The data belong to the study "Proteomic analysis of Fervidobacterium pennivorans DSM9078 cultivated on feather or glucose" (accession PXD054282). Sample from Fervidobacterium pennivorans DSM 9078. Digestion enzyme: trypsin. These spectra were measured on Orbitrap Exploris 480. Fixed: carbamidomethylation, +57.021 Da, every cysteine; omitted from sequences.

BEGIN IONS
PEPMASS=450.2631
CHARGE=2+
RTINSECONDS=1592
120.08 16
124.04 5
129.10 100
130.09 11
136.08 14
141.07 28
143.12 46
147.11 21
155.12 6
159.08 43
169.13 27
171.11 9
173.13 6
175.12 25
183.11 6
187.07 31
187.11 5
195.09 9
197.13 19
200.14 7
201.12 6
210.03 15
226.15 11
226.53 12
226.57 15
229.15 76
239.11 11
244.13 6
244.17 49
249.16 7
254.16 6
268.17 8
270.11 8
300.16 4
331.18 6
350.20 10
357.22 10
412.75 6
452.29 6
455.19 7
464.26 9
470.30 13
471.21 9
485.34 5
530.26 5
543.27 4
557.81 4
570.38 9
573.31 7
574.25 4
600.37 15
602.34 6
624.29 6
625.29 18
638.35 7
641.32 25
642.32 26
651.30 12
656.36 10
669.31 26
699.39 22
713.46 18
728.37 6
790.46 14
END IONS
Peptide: GELDKLPK (prob. 99%)
Modifications: none; Formula: C40H70N10O13; Monoisotopic mass: 898.5124 Da; Precursor mass error: -0.8 ppm; From protein: Small ribosomal subunit protein uS2 (rpsB, H9UEI6); Position in protein: 124-131; Peptide ends: one end was not made by the enzyme; Stretches of unproven order: G1-E2
Fragment annotation: y1 (147.11); y2 (244.17); y4 (485.34); y5 (600.37); y6 (713.46); b2 (187.07); b3 (300.16); b5 (543.27); b6 (656.36); y1-H2O (129.10); y1-NH3 (130.09); y2-H2O (226.15); y7-H2O^2+ (412.75); b6-H2O (638.35); a2 (159.08); int(LDK) (357.22); int(LDKL) (470.30)